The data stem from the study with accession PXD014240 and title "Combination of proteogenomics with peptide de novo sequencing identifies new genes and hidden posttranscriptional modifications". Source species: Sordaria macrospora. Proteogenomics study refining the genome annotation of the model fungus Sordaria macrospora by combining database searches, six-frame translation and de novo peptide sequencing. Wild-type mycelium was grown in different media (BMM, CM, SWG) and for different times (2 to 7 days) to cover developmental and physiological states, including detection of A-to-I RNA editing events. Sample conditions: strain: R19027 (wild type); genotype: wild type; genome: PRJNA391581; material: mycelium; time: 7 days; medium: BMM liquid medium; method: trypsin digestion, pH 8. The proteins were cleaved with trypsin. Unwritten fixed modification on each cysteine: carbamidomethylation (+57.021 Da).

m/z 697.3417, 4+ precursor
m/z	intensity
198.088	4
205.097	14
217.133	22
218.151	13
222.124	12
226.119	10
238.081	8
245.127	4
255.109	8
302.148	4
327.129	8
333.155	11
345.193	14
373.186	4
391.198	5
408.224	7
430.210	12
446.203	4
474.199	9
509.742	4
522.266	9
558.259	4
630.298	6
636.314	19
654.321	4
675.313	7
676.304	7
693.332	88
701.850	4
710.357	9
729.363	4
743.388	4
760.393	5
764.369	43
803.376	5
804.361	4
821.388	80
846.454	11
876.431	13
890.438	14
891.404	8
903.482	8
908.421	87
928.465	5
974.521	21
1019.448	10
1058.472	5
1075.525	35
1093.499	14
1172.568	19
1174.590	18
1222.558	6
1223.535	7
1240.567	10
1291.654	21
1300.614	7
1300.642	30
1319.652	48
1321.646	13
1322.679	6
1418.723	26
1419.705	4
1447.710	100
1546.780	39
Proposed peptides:
- AGPFGQLFRPDNFVFGQSGAGNNW[Trp->Kynurenin]AK [0.90]
Formula: C127H180N36O36
Calculated monoisotopic mass: 2785.3361 Da
Explained intensity: 69%
Bonds covered: 16 of 25
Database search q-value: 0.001
Protein's organism: Sordaria macrospora
Observed mass: 2785.338 Da
Order taken from the database: A1-P3, Q6-R9, P10-N12, G16-Q17, A25-K26
Labelled peaks: 218.151 [y2], 408.224 [y3], 522.266 [y4], 636.314 [y5], 693.332 [y6], 764.369 [y7], 821.388 [y8], 908.421 [y9], 1093.499 [y11], 1240.567 [y12], 226.119 [b3], 373.186 [b4], 430.210 [b5], 974.521 [b9], 1300.642 [b12], 1447.710 [b13], 1546.780 [b14], 391.198 [y3-NH3], 676.304 [y6-NH3], 804.361 [y8-NH3], 891.404 [y9-NH3], 446.203 [y9-NH3^2], 1019.448 [y10-NH3], 509.742 [y10-H2O^2], 1222.558 [y12-H2O], 1223.535 [y12-NH3], 654.321 [b7-NH3], 345.193 [a4], 205.097 [internal-FG], 217.133 [internal-PF-CO], 245.127 [internal-PF], 302.148 [internal-GPF], 327.129 [internal-PDN], 333.155 [internal-FGQ], 474.199 [internal-PDNF]